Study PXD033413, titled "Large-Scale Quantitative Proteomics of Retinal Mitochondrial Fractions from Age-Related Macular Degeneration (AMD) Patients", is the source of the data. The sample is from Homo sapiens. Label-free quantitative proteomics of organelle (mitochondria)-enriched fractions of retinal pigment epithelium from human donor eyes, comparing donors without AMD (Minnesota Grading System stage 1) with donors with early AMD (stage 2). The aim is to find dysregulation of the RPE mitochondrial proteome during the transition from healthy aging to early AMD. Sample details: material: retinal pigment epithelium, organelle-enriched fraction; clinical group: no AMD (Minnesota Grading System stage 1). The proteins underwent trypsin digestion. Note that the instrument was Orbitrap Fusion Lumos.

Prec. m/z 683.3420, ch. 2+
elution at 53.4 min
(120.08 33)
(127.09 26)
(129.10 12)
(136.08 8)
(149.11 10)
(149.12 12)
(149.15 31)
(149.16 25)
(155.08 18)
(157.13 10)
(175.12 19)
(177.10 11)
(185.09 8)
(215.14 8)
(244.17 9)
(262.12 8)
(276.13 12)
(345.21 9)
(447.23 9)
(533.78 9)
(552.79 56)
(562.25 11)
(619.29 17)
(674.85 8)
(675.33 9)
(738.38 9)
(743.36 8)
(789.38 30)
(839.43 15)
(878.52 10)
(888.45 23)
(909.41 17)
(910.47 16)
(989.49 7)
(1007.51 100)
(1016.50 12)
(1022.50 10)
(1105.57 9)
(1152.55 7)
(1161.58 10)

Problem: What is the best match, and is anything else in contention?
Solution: GFGPPATNQFTTK - 99%

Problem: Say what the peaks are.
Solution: y9 (1007.51); y10^2 (552.79); immonium F (120.08); y8 (910.47); y7 (839.43); y1-18 (129.10); a2 (177.10); y11 (1161.58); y6 (738.38); b3 (262.12)

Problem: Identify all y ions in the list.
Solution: y6, y7, y8, y9, y10 and y11.

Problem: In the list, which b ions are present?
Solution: b3.